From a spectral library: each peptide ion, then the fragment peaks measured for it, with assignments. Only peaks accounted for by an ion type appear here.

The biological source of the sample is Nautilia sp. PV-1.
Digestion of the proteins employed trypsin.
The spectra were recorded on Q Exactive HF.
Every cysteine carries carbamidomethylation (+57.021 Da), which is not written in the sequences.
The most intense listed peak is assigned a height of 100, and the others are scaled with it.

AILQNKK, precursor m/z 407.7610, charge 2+
mz=129.102 int=100 y1-H2O
mz=130.087 int=21 y1-NH3
mz=147.113 int=44 y1
mz=157.134 int=98 a2
mz=185.128 int=26 b2
mz=275.208 int=5 y2
mz=315.700 int=8 y5^2+
mz=389.251 int=19 y3
mz=500.283 int=5 y4-NH3
mz=517.310 int=22 y4
mz=630.393 int=77 y5
Certainty: confident

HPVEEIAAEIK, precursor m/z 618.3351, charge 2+
mz=110.071 int=100 imm H
mz=129.102 int=69 y1-H2O
mz=130.086 int=32 y1-NH3
mz=147.112 int=75 y1
mz=169.133 int=37 internal PV-CO
mz=197.128 int=13 internal PV
mz=235.118 int=73 b2
mz=260.196 int=63 y2
mz=272.123 int=9 internal AAE
mz=316.176 int=31 b3-H2O
mz=455.215 int=14 internal PVEE
mz=460.275 int=13 y4
mz=531.312 int=14 y5
mz=549.804 int=15 y10^2+
mz=609.328 int=68 prec-H2O^2+
mz=609.829 int=74 prec-H2O^2+ isotope
mz=705.358 int=10 b6
mz=758.378 int=11 b7-H2O
mz=829.417 int=27 b8-H2O
mz=902.481 int=37 y8
mz=958.459 int=44 b9-H2O
mz=976.464 int=12 b9
mz=1001.555 int=15 y9
mz=1098.604 int=37 y10
Certainty: confident

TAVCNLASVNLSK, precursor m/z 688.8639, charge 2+
mz=129.102 int=7 y1-H2O
mz=130.086 int=3 y1-NH3
mz=133.043 int=13 imm C(cam)
mz=145.097 int=47 a2
mz=147.113 int=5 y1
mz=173.092 int=97 b2
mz=200.139 int=4 internal NL-CO
mz=216.134 int=6 y2-H2O
mz=228.134 int=10 internal NL
mz=232.111 int=6 internal VC-CO
mz=234.144 int=23 y2
mz=254.149 int=5 b3-H2O
mz=260.106 int=21 internal VC
mz=272.160 int=23 b3
mz=275.080 int=22 internal CN
mz=283.139 int=3 internal SVN-H2O
mz=299.171 int=4 internal NLA
mz=301.151 int=6 internal SVN
mz=347.228 int=13 y3
mz=372.186 int=5 internal ASVN
mz=374.149 int=11 internal VCN
mz=388.164 int=16 internal CNL
mz=414.179 int=4 b4-H2O
mz=432.190 int=5 b4
mz=444.244 int=5 y4-NH3
mz=459.200 int=6 internal CNLA
mz=461.271 int=31 y4
mz=487.233 int=5 internal VCNL
mz=528.223 int=4 b5-H2O
mz=529.207 int=9 b5-NH3
mz=544.772 int=6 y10-NH3^2+
mz=546.233 int=4 b5
mz=553.287 int=7 y10^2+
mz=560.339 int=17 y5
mz=642.290 int=6 b6-NH3
mz=647.371 int=56 y6
mz=659.315 int=6 b6
mz=700.397 int=4 y7-H2O
mz=718.407 int=100 y7
mz=831.492 int=39 y8
mz=927.522 int=3 y9-H2O
mz=928.507 int=5 y9-NH3
mz=945.534 int=55 y9
mz=1088.542 int=10 y10-NH3
mz=1105.565 int=70 y10
mz=1204.634 int=17 y11
Certainty: confident